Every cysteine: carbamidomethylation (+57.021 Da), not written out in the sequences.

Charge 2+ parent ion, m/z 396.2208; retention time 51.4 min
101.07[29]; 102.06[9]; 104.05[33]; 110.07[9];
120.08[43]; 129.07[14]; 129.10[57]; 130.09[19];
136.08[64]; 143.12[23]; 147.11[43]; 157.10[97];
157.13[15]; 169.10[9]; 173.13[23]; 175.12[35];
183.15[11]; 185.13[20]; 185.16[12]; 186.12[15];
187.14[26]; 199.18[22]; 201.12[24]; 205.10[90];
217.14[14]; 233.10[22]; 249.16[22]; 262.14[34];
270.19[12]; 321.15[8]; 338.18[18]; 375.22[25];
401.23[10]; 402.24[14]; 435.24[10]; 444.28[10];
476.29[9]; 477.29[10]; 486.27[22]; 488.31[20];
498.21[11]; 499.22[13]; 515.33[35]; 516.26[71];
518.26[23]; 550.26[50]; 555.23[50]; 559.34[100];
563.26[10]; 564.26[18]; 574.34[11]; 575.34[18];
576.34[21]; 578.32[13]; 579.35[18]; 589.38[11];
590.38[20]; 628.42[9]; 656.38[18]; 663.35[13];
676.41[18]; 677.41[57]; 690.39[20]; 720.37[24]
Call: TMALLDK 0.99
Mods: none; Formula: C34H62N8O11S; Error: +1.5 ppm; Cleavages seen: 6 of 6; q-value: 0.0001; Source protein: Hydroxylamine reductase (hcp, A0A6N2UY24); Species: Bacteroides intestinalis; Order taken from the database: none
Peak labels: 559.34 y5 | 205.10 a2 | 129.10 y1-18 | 147.11 y1 | 262.14 y2 | 104.05 immonium M | 375.22 y3 | 233.10 b2 | 690.39 y6 | 488.31 y4 | 130.09 y1-17
Likely interfering peptide: RLMDIGCYR, 3+, precursor 395.20. Ions: 175.12 y1 | 270.19 b2 | 338.18 y2 | 401.23 b3 | 498.21 y3 | 516.26 b4 | 555.23 y4

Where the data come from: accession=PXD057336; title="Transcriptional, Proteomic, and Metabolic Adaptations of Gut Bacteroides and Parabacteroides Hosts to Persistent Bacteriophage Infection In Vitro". Digested with trypsin. Data were collected with HCD fragmentation on Orbitrap Exploris 480.